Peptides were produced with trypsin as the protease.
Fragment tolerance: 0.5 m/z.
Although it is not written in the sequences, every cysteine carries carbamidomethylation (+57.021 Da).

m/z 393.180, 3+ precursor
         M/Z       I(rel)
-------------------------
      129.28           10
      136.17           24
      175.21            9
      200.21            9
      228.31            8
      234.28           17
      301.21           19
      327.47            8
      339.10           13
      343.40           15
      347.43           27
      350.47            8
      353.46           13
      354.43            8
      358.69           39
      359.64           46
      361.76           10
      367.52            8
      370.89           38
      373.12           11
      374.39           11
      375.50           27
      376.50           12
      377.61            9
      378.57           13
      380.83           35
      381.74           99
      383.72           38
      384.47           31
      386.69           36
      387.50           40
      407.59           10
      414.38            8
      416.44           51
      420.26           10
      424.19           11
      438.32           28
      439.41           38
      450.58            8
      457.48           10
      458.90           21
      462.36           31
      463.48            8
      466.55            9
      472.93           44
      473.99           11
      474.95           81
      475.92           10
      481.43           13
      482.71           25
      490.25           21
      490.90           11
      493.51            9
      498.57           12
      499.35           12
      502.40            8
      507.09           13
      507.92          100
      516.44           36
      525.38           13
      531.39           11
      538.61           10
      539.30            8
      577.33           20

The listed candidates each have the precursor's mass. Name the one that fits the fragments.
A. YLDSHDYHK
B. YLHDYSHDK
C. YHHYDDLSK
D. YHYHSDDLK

C
Matched b and y ion counts: 3 for A, 5 for B, 13 for C and 7 for D.

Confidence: near certain
Assigned peaks:
136.17	imm. Y
234.28	y2
301.21	b2 or b4^2
347.43	y3
358.69	b5^2
370.89	y6^2
387.50	precursor-18^3
416.44	b6^2
420.26	b3-18
438.32	b3
439.41	y7^2
462.36	y4
463.48	y4+i
472.93	b7^2
507.92	y8^2
516.44	b8^2
577.33	y5